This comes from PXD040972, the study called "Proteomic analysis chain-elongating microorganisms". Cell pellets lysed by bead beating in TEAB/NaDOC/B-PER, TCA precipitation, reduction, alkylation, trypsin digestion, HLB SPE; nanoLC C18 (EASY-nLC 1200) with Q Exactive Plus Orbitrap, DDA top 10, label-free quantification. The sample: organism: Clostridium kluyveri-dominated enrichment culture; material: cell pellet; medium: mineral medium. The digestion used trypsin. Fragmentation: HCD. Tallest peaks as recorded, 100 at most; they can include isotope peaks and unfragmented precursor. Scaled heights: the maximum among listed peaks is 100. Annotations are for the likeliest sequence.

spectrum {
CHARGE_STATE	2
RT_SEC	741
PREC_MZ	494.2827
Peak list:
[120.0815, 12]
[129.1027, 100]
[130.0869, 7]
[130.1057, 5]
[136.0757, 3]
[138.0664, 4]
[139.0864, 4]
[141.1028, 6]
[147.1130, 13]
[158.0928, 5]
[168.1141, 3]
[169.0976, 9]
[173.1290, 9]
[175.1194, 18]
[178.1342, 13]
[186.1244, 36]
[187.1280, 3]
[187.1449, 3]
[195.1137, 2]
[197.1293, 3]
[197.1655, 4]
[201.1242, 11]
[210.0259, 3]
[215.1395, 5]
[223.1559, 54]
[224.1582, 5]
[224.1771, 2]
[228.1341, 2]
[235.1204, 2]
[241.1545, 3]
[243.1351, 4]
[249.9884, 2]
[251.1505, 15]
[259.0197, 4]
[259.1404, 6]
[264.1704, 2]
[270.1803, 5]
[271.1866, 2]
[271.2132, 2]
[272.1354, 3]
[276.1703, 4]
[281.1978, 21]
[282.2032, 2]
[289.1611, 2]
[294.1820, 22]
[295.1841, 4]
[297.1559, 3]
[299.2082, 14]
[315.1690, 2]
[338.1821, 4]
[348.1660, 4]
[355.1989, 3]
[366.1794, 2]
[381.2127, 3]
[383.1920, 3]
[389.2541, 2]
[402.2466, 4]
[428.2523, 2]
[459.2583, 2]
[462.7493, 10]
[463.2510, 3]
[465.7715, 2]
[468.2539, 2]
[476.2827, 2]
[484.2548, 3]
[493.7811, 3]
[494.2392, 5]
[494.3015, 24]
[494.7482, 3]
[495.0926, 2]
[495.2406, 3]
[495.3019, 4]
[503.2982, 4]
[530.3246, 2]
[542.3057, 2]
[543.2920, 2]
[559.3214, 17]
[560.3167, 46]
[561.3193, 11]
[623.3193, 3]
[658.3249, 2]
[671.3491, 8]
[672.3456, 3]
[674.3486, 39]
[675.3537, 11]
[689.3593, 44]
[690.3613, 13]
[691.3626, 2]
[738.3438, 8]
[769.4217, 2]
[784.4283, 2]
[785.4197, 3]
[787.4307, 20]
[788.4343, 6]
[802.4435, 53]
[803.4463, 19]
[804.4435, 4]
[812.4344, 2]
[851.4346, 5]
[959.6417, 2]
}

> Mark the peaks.
175.1194 (y(1)), 289.1611 (y(2)), 402.2466 (y(3)), 503.2982 (y(4)), 560.3167 (y(5)), 689.3593 (y(6)), 802.4435 (y(7)), 465.7715 (y(8)^2), 186.1244 (b(2)), 299.2082 (b(3)), 428.2523 (b(4)), 158.0928 (y(1)-17), 272.1354 (y(2)-17), 542.3057 (y(5)-18), 543.2920 (y(5)-17), 671.3491 (y(6)-18), 784.4283 (y(7)-18), 785.4197 (y(7)-17), 168.1141 (b(2)-18), 169.0976 (b(2)-17), 281.1978 (b(3)-18), 271.2132 (a(3)), 187.1280 (b(2)+i), 282.2032 (b(3)-18+i), 561.3193 (y(5)+i), 690.3613 (y(6)+i), 691.3626 (y(6)+2i), 803.4463 (y(7)+i), 804.4435 (y(7)+2i)

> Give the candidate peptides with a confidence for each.
GKLEGTLNR 99%
Looks chimeric with: HIDM[+15.9949]SLTR [z=2] - 251.1505 (b(2)), 366.1794 (b(3)), 389.2541 (y(3)), 476.2827 (y(4)), 623.3193 (y(5)), 738.3438 (y(6)), 851.4346 (y(7))